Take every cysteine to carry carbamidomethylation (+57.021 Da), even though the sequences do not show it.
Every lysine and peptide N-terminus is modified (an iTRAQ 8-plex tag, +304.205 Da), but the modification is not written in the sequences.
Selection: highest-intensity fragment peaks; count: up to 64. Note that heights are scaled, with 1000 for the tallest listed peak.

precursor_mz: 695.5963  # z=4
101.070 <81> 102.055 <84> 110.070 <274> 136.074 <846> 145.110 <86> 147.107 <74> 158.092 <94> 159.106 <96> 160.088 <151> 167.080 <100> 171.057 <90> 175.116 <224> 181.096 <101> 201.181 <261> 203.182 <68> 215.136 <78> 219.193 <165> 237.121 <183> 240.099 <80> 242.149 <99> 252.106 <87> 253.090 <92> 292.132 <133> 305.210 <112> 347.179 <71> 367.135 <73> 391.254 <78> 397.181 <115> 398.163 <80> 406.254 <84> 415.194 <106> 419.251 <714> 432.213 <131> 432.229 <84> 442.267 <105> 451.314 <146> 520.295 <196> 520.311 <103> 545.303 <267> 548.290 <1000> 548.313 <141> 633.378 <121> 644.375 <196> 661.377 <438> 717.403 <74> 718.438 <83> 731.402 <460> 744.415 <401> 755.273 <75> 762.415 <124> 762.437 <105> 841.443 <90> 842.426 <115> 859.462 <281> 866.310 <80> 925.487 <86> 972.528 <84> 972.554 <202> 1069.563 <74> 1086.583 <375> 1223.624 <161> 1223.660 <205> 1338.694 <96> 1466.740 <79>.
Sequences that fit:
#1 NELTYQMEQDHNLQSVLQER	confident, 99%
Mods: only the fixed ones
Chemical formula: C110[13C]7H187N34[15N]O41S
Matched intensity: 70%
Cleavages seen: 16 of 19
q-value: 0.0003
Source protein: ATP-dependent RNA helicase A (Dhx9, O70133)
Residues: 368-387
Stretches of unproven order: Q6-E8, Q18-E19
Peak annotations: 101.070 Q immonium, 102.055 E immonium, 110.070 H immonium, 136.074 Y immonium, 158.092 y1-NH3, 175.116 y1, 242.149 LQ internal, 252.106 HN internal, 253.090 DH internal, 305.210 whole tag, 367.135 DHN internal, 391.254 a1, 415.194 y3-NH3, 419.251 b1, 432.213 y3, 520.311 a2, 545.303 y4, 548.290 b2, 633.378 a3, 644.375 y5, 661.377 b3, 731.402 y6, 744.415 b4-H2O, 762.437 b4, 841.443 y7-H2O, 842.426 y7-NH3, 859.462 y7, 925.487 b5, 972.554 y8, 1069.563 y9-NH3, 1086.583 y9, 1223.660 y10, 1338.694 y11, 1466.740 y12

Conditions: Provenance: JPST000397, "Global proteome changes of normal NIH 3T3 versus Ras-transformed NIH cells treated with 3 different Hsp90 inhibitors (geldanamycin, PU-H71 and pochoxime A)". organism=Mus musculus. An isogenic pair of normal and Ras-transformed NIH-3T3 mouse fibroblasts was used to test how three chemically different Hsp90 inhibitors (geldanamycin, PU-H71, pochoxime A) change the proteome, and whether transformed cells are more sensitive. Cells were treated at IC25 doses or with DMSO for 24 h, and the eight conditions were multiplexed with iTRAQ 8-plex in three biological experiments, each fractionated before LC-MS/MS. Sample conditions: material: cultured fibroblast cells; time: 24 h treatment; medium: DMEM with 10% fetal bovine serum; mixed in run: normal NIH-3T3 and Ras-transformed NIH-3T3 cells treated with vehicle (DMSO), geldanamycin, PU-H71 or pochoxime A. Protease used: trypsin. Acquisition instrument: TripleTOF 5600.